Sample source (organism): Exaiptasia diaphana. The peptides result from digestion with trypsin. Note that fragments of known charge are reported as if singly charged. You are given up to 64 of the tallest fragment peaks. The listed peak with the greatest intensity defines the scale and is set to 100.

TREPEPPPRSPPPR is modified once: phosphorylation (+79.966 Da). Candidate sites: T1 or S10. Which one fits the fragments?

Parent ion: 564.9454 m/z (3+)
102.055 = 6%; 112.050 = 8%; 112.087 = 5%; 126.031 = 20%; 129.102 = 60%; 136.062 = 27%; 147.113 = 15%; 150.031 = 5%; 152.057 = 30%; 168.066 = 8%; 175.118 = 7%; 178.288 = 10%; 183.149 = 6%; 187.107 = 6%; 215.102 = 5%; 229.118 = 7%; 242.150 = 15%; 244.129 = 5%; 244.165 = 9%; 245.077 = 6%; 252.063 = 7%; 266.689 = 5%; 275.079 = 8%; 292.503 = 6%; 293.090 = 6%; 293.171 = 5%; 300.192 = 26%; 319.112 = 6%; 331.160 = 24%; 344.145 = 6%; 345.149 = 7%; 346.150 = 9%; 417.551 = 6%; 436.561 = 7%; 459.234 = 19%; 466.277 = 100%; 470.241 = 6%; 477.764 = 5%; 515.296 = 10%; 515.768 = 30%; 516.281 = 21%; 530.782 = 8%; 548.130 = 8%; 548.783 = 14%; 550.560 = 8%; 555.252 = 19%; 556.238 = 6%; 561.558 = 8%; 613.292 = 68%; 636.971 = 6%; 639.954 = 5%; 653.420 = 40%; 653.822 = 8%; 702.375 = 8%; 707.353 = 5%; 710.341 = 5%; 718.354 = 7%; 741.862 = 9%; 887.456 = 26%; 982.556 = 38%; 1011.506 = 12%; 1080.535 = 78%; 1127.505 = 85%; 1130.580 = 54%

The peptide is TREPEPPPRS[Phospho]PPPR, with the modification on S10. Placement on S10 fits b9(2+) at 530.782, b5 at 613.292 and y9 at 1080.535; placement on T1 does not.

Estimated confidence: confident, 99%
Assigned peaks: y1 at 175.118, y4 at 466.277, y9 at 1080.535, y11(2+) at 653.822, y12(2+) at 718.354, b5 at 613.292, b6 at 710.341, b9(2+) at 530.782, y9-H3PO4 at 982.556, immonium E at 102.055, immonium R-NH3 at 112.087